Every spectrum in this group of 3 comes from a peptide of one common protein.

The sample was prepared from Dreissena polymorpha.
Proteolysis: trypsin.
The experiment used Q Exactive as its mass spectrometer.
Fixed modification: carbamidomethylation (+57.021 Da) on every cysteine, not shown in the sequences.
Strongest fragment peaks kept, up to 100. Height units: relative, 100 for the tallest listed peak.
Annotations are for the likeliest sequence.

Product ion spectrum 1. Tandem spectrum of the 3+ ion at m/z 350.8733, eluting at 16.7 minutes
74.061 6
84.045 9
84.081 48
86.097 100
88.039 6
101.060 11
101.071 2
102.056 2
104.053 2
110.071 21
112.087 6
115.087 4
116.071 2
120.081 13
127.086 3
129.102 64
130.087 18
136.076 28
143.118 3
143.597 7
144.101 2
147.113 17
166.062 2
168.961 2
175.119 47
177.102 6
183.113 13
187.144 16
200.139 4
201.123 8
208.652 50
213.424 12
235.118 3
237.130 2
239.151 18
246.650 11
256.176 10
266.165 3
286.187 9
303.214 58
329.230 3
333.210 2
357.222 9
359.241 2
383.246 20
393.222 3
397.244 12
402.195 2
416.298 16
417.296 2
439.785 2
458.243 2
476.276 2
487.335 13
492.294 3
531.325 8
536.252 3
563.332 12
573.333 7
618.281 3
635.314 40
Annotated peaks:
immonium L/I	86.097
y2	303.214
y3^2+	208.652
immonium K-NH3	84.081
y1	175.119
b5	635.314
immonium Y	136.076
b2-NH3	239.151
y3	416.298
b2-NH3^2+	120.081
b2	256.176
b3	357.222
y2-NH3	286.187
y4	531.325
y2-NH3^2+	143.597
immonium R-NH3	112.087
immonium T	74.061
immonium D	88.039
y3-NH3^2+	200.139
b5-NH3	618.281
a3	329.230
y4^2+	266.165
y7^2+	476.276
y2-NH3^2+ iso1	144.101
Top hit: VRTYDLKR
Reliability: confident, 99%

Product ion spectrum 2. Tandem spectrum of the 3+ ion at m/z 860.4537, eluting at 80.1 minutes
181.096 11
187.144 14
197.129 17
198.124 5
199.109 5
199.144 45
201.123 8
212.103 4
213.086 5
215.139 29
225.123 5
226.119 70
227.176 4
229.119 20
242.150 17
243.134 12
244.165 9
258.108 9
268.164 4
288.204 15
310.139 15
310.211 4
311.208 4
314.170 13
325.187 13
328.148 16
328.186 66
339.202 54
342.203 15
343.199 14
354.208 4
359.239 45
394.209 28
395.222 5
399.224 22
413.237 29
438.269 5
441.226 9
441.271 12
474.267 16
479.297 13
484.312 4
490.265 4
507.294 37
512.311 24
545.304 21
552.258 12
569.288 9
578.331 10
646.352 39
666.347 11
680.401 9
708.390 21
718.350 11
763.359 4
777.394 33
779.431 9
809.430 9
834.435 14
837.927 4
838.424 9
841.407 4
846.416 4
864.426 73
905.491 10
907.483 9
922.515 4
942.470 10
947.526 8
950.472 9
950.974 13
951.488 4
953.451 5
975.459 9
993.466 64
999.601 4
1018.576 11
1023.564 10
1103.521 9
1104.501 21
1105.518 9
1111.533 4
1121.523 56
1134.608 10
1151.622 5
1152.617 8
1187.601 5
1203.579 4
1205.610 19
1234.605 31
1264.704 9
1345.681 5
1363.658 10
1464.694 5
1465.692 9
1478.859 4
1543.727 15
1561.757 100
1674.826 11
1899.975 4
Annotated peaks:
y14	1561.757
y8	864.426
int PQ	226.119
b3	328.186
y9	993.466
y10	1121.523
int PQL	339.202
b2	199.144
y3	359.239
y6	646.352
int PAPQL	507.294
y7	777.394
y11	1234.605
int EI-CO	215.139
int VEIA	413.237
int PAPQ	394.209
b5	512.311
y10-NH3	1104.501
y5	545.304
int VE	229.119
int QL	242.150
y4	474.267
int PTE	328.148
y14-H2O	1543.727
y2	288.204
int PTE-H2O	310.139
int VEI	342.203
y17^2+ iso1	950.974
int EIA	314.170
b4	441.271
y10-H2O^2+	552.258
int EI	243.134
y15	1674.826
b10	1018.576
int PT-H2O	181.096
int PQLPTE	666.347
y12	1363.658
b7	680.401
y17^2+	950.472
int QE	258.108
y9-H2O	975.459
y10-H2O	1103.521
int VE-CO	201.123
int PT	199.109
int PQ-CO	198.124
y13	1464.694
int EI-H2O	225.123
a5	484.312
y15^2+	837.927
y17	1899.975
y8-H2O	846.416
Top hit: VVEIAPAPQLPTEIQESMTADAIR
Reliability: confident, 99%

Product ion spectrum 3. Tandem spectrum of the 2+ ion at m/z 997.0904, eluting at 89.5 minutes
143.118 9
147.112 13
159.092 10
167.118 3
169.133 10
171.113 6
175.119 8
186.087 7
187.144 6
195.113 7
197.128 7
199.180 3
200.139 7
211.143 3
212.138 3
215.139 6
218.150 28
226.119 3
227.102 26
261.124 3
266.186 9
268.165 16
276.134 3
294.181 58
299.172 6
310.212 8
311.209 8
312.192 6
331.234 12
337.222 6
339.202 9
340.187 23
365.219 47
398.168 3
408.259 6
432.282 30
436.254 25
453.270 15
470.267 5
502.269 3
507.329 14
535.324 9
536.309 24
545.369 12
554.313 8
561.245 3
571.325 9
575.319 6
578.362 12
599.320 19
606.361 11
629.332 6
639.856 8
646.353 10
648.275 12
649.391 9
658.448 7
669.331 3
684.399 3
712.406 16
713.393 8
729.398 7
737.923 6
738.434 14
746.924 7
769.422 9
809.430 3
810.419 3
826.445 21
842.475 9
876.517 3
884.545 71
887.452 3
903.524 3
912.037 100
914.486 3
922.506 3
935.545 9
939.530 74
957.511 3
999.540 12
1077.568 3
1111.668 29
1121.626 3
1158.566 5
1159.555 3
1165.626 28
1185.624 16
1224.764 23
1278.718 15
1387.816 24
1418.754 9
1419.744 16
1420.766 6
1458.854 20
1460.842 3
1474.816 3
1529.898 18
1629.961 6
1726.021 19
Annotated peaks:
y17^2+	912.037
y8	884.545
int PPV	294.181
b4	365.219
y4	432.282
y10	1111.668
y2	218.150
int PPVAA	436.254
y12	1387.816
y11	1224.764
int IPE	340.187
y13	1458.854
y16	1726.021
int PPVAAY	599.320
y14	1529.898
b3	268.165
int IPEI	453.270
a6	507.329
y1	147.112
y3	331.234
y5	545.369
a7	578.362
b7	606.361
b6	535.324
b8	769.422
a2	143.118
y6	658.448
y2-H2O	200.139
b2	171.113
a4	337.222
int PVAAY	502.269
y17-NH3^2+	903.524
Top hit: GLPPVAAYLNIPEIITIAK
Reliability: confident, 99%
Further peaks fit a co-eluting peptide: IPQGDWIWPAIWM[+15.9949]LPR (2+, m/z 998.02): y1 175.119, b2 211.143, b3 339.202, b7 810.419, y8 999.540, y9 1185.624

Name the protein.
Pyruvate carboxylase (DPMN_097245, A0A9D4LCL5).

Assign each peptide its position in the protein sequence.
GLPPVAAYLNIPEIITIAK (108-126), VVEIAPAPQLPTEIQESMTADAIR (293-316), VRTYDLKR (602-609).

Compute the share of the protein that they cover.
51 of the 761 residues, or 7%.